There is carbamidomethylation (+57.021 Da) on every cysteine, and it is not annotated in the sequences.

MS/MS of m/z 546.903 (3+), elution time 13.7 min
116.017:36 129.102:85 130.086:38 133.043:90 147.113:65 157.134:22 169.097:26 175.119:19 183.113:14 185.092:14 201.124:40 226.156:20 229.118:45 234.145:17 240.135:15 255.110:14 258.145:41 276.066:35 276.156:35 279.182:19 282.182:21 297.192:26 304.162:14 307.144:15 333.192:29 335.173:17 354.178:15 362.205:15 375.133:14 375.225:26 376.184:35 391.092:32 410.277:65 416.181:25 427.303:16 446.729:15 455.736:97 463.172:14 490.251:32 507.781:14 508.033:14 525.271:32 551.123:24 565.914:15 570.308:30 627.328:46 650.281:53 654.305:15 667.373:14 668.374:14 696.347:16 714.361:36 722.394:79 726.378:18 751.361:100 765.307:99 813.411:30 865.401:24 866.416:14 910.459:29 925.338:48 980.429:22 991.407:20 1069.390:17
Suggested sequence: KPALCGSCDCDVEK, probability 99%
Modifications: only the fixed ones; Elemental formula: C64H107N19O25S3; Backbone bonds with an ion: 12 of 13; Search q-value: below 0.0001; Neutral mass: 1637.687 Da
Fragment ions: y1 (147.113) | y2 (276.156) | y3 (375.225) | y4 (490.251) | y5 (650.281) | y6 (765.307) | y7 (925.338) | y7^2+ (463.172) | y9 (1069.390) | b2 (226.156) | b3 (297.192) | b4 (410.277) | b5 (570.308) | b6 (627.328) | b7 (714.361) | y1-H2O (129.102) | y1-NH3 (130.086) | y2-H2O (258.145) | b3-H2O (279.182) | b7-H2O (696.347) | int PAL (282.182) | int CDV (375.133) | int DCD (391.092) | int CDCD (551.123) | imm. C(cam) (133.043)

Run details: Digestion: trypsin. How were the ions fragmented? By HCD.